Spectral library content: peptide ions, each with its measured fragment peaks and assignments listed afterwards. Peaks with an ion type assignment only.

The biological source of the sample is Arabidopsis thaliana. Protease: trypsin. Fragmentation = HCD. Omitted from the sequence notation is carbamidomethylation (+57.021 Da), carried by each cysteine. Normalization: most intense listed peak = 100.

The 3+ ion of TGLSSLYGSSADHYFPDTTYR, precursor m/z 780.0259
159.077|28 <b2>
175.119|24 <y1>
540.275|64 <y4>
752.360|100 <y6>
808.862|22 <y14++>
890.377|49 <y15++>
899.418|88 <y7>
1062.489|85 <y8>
1199.555|54 <y9>
1314.594|23 <y10>
Posterior probability: 99%

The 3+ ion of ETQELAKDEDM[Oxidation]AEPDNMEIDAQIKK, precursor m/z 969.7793
213.087|52 <b2-H2O>
230.112|30 <internal-TQ>
240.099|33 <internal-QE-H2O>
258.108|44 <internal-QE>
275.208|63 <y2>
327.130|35 <internal-PDN>
341.145|62 <b3-H2O>
359.155|32 <b3>
470.189|52 <b4-H2O>
488.202|52 <b4>
580.258|31 <b10++>
583.273|27 <b5-H2O>
587.389|61 <y5>
601.289|25 <b5>
654.309|38 <b6-H2O>
672.321|42 <b6>
701.350|40 <y12++>
702.411|64 <y6>
815.499|70 <y7>
915.448|28 <b8>
944.541|72 <y8>
1141.502|56 <b10-H2O>
1159.511|78 <b10>
1189.610|25 <y10>
1401.699|100 <y12>
Posterior probability: 90%
Next best: ETQELAKDEDMAEPDNM[Oxidation]EIDAQIKK 5%

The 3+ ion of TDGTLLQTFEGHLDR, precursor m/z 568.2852
175.118|36 <y1>
189.086|27 <a2>
217.081|41 <b2>
242.150|10 <internal-LQ>
246.108|11 <a3>
256.093|15 <b3-H2O>
274.103|29 <b3>
290.146|13 <y2>
357.141|10 <b4-H2O>
470.227|12 <b5-H2O>
506.221|14 <internal-QTFE>
540.289|10 <y4>
542.761|17 <y9-H2O++>
543.265|18 <y9-H2O++ M+1>
597.311|56 <y5>
726.355|40 <y6>
873.422|60 <y7>
974.470|100 <y8>
1085.506|21 <y9-NH3>
1102.521|53 <y9>
Posterior probability: 99%

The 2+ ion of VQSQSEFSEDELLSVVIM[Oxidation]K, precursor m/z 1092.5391
211.107|24 <b2-NH3>
228.134|100 <b2>
230.150|18 <y2-CH4SO>
294.148|69 <y2>
303.131|23 <internal-SQS>
315.164|32 <b3>
407.232|62 <y3>
442.302|29 <y4-CH4SO>
506.304|46 <y4>
692.401|62 <y6>
805.475|26 <y7>
970.448|19 <y17-NH3++>
1314.708|52 <y12-CH4SO>
1378.700|32 <y12>
1741.853|29 <y15>
Posterior probability: 99%